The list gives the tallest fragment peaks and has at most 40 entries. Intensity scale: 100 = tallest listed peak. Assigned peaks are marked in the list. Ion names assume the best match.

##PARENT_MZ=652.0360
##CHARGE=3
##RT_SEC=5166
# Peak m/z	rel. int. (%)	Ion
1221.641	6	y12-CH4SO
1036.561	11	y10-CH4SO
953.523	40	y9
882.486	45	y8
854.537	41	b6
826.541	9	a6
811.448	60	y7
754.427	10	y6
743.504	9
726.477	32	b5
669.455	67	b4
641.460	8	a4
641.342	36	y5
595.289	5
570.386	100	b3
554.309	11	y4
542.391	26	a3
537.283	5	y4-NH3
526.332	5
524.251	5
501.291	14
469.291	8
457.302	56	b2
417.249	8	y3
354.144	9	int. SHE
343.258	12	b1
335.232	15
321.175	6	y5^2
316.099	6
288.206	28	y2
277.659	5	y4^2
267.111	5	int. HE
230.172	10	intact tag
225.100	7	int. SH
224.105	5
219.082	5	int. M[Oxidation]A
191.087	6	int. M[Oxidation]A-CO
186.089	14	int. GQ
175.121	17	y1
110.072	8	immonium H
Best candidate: [TMT6plex]-LNLVGQM[Oxidation]AAGISHEIR
Match probability: 0.99
PTMs: a TMT 6/10/11-plex tag on the N-terminus and oxidation on M7 | Error: +9.9 ppm | Cleavages seen: 15 of 15 | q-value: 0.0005 | Source protein: histidine kinase (Dhaf_0916, B8FY92) | Taxon: Desulfitobacterium hafniense | Order not shown by the fragments: none

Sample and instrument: Species sampled: Desulfitobacterium hafniense DCB-2. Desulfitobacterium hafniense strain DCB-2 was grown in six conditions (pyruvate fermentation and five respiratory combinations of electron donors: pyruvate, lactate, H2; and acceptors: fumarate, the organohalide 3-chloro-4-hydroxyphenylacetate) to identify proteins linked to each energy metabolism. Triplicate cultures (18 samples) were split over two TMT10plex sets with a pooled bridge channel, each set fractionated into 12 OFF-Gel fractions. Experimental condition: strain: DCB-2; material: cells; extract: OFF-Gel peptide fraction; fraction: 09. Peptides were generated by digestion with trypsin. MS/MS on Orbitrap Fusion Lumos, fragmentation by HCD.